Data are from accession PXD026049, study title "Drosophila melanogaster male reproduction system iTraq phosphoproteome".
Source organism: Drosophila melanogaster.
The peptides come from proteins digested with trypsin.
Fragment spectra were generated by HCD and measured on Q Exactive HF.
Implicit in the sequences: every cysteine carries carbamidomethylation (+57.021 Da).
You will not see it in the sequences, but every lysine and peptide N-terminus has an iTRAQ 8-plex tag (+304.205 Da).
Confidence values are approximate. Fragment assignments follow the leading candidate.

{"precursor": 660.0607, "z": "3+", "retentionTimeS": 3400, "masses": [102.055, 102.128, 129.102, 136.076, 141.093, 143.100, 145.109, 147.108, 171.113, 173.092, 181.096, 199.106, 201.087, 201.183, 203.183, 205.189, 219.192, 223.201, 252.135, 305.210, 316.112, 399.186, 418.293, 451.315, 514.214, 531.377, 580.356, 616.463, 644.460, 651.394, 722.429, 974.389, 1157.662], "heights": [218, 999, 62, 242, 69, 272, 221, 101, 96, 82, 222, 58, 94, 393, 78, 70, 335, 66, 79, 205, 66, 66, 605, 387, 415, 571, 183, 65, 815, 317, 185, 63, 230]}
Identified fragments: y1 +K = 451.315, y2 +E = 580.356, y3 +A = 651.394, y4 +A = 722.429, b1 +I = 418.293, b2 +I = 531.377, b3 +L = 644.460, b8 = 1157.662, a3 = 616.463, internal VA = 171.113, internal TA = 173.092, internal PT-18 = 181.096, internal PT = 199.106, internal AE = 201.087, internal AED = 316.112, internal PTAE = 399.186, internal PTAED = 514.214, E immonium = 102.055, whole tag = 305.210
Match: IILPTAEDVAAEK 99%
Modified residues: only the fixed ones | Calculated monoisotopic mass: 1977.1608 Da | Explained intensity: 62% | Backbone bonds with an ion: 8 of 12 | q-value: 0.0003 | Measured neutral mass: 1977.160 Da | Residues whose order the peaks leave open: P4-D8